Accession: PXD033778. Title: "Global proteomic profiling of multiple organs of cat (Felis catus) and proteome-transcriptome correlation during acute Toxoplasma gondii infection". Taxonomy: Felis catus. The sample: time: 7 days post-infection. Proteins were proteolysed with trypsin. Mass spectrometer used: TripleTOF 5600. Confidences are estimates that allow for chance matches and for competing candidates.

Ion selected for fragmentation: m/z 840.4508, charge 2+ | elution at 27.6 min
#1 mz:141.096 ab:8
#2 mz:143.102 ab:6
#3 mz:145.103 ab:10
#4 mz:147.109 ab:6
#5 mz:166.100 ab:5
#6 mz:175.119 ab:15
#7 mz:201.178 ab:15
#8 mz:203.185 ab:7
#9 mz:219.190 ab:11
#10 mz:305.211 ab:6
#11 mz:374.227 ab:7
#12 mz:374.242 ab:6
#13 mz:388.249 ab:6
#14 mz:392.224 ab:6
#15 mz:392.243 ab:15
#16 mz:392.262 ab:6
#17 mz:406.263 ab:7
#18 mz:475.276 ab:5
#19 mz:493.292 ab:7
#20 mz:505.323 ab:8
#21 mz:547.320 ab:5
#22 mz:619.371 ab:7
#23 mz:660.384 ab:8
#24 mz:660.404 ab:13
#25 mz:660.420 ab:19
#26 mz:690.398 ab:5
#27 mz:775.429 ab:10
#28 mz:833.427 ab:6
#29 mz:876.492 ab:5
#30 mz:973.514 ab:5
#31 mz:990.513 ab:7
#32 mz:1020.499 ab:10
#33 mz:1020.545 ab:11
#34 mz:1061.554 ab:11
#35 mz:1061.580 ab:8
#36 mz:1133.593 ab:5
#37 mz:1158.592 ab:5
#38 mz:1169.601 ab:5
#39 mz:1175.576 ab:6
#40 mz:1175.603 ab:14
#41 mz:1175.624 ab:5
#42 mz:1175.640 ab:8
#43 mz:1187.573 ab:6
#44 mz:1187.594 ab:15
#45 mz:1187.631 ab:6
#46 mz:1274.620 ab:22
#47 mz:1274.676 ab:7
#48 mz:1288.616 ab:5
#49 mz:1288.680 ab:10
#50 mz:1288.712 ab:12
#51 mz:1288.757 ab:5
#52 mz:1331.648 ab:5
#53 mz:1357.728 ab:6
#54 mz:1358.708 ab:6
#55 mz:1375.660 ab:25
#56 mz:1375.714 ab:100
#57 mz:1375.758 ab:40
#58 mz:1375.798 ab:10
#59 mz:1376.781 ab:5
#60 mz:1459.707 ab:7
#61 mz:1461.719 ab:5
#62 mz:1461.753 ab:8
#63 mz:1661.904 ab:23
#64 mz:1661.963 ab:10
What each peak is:
y11 1274.620
y1 175.119
y10 1187.594
b2 493.292
b1 406.263
y7 833.427
cleaved tag 305.211
b9-NH3 1288.616
b8-H2O 1158.592
b2-H2O 475.276
Plausible peptides: {"[iTRAQ8plex]-TSPQELSEELSR": "fairly high"}
Modifications: an iTRAQ 8-plex tag on the N-terminus | Formula: C63[13C]7H118N19[15N]O27 | Calculated mass: 1678.8680 Da | Precursor error: +11.3 ppm | Share of listed intensity explained: 14% | Backbone bonds with an ion: 4 of 11 | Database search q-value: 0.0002 | Source protein: HECT-type E3 ubiquitin transferase (NEDD4L, A0ABI7Y2E5) | Protein positions: 575-586 | Species: Felis catus | Stretches of unproven order: P3-E5, L6-S11